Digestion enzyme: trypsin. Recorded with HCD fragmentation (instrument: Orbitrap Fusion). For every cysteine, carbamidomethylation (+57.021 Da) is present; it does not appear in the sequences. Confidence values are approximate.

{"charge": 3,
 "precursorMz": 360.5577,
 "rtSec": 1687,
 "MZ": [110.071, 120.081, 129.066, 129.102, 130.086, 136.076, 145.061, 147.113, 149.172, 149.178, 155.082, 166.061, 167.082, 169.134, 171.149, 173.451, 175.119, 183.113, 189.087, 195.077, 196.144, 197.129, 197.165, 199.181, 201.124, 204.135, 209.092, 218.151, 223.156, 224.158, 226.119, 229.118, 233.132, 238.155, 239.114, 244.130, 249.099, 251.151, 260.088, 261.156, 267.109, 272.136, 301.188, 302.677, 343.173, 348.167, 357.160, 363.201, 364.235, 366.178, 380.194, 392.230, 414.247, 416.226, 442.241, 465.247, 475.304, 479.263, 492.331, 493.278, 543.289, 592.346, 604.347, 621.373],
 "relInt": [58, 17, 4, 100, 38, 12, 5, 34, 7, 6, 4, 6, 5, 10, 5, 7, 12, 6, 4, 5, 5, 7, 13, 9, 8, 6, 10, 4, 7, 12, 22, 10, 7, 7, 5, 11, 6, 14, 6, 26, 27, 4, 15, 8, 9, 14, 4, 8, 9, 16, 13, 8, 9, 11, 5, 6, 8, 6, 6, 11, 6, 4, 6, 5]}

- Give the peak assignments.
  147.113 = y1 +K | 261.156 = y2 +N | 363.201 = y6 2+ | 492.331 = b4 | 621.373 = b5 +E | 129.102 = y1-H2O | 130.086 = y1-NH3 | 244.130 = y2-NH3 | 169.134 = b3-H2O 2+ | 475.304 = b4-NH3 | 238.155 = b4-NH3 2+ | 604.347 = b5-NH3 | 302.677 = b5-NH3 2+ | 348.167 = internal HEV-H2O | 364.235 = internal IIH | 366.178 = internal HEV | 380.194 = internal IHE | 465.247 = internal HEVV | 479.263 = internal IHEV | 493.278 = internal IIHE | 110.071 = immonium H

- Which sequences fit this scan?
  - KIIHEVVNK (0.99)